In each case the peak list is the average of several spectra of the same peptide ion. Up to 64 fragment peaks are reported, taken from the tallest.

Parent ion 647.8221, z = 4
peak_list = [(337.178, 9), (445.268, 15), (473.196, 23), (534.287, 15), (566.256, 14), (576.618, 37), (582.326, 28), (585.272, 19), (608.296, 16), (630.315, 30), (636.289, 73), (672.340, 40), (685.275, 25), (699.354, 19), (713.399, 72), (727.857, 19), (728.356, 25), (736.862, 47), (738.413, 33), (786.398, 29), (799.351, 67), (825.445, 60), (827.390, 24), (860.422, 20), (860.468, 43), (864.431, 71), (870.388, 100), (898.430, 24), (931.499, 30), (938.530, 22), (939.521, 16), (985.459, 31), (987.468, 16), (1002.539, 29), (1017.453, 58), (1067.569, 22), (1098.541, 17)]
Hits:
1) KETGGYYAFVEFEELSGVHNALK	very high, 99%
PTMs: none | Molecular formula: C119H174N28O37 | Calculated mass: 2587.2595 Da | Matched intensity: 55% | Bond coverage: 12 of 22 | Residues whose order the peaks leave open: K1-Y6, F12-E13, G17-V18, N20-K23
Fragment annotation:
mz,ion
870.388,b(8)
636.289,b(6)
799.351,b(7)
825.445,y(8)
1017.453,b(9)
736.862,y(13)^2
672.340,y(12)^2
738.413,y(7)
786.398,y(14)^2
582.326,y(5)
728.356,y(13)-H2O^2 iso1
938.530,y(9)
1067.569,y(10)
727.857,y(13)-H2O^2
608.296,a(6)
939.521,y(9) iso1
534.287,y(10)^2
445.268,y(4)

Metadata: Sample origin: Zea mays. Fragmented by CID.